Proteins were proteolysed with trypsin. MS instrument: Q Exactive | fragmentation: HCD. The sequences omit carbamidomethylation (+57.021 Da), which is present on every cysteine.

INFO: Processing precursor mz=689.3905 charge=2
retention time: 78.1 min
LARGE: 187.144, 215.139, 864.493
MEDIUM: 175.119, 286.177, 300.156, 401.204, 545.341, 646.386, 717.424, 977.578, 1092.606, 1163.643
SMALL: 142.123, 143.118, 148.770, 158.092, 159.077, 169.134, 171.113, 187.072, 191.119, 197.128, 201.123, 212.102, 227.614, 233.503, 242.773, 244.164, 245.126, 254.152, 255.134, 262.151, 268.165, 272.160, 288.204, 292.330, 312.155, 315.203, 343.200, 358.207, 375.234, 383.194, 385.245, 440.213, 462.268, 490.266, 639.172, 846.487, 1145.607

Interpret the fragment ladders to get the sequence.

Precursor (2+) at m/z 689.3905: neutral mass 1376.766 Da.

y series, read from the C-terminus, beginning at water plus a proton (19.018):
y1 175.119: +156.101 = R
y2 262.151: +87.032 = S
y3 375.234: +113.083 = L/I
y5 545.341: +170.107 = a gap, perhaps A + V, or G + L/I
y6 646.386: +101.045 = T
y7 717.424: +71.038 = A
y8 864.493: +147.069 = F
y9 977.578: +113.085 = L/I
y10 1092.606: +115.028 = D
y11 1163.643: +71.037 = A
From the final y ion to the full peptide (MH+): 214.13 = a gap, perhaps L/I + T

b series, read from the N-terminus, beginning at a proton (1.007):
b2 215.139: +214.132 = a gap, perhaps L/I + T
b3 286.177: +71.038 = A
b4 401.204: +115.027 = D

What the steps support is <214.132>ADLFAT<170.107>LSR; they leave the rest open. Leu and Ile weigh the same, so both are written L.

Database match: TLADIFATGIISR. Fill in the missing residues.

The gap of 214.132 is TL, calculated 214.132.
The gap of 170.107 is GI, calculated 170.106.
Total: 1376.766 Da calculated, 1376.766 Da from the precursor.

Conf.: 99%
Ions assigned:
143.118	int(GI-28)
158.092	y1-17
159.077	int(TG)
171.113	int(GI)
175.119	y1
187.072	int(AD)
187.144	a2
197.128	b2-18
201.123	int(IS)
215.139	b2
245.126	y2-17
254.152	int(TGI-18)
262.151	y2
268.165	b3-18
272.160	int(TGI)
286.177	b3
300.156	int(LAD)
343.200	int(ATGI)
358.207	y3-17
375.234	y3
383.194	b4-18
385.245	int(TGII)
401.204	b4
545.341	y5
646.386	y6
717.424	y7
846.487	y8-18
864.493	y8
977.578	y9
1092.606	y10
1163.643	y11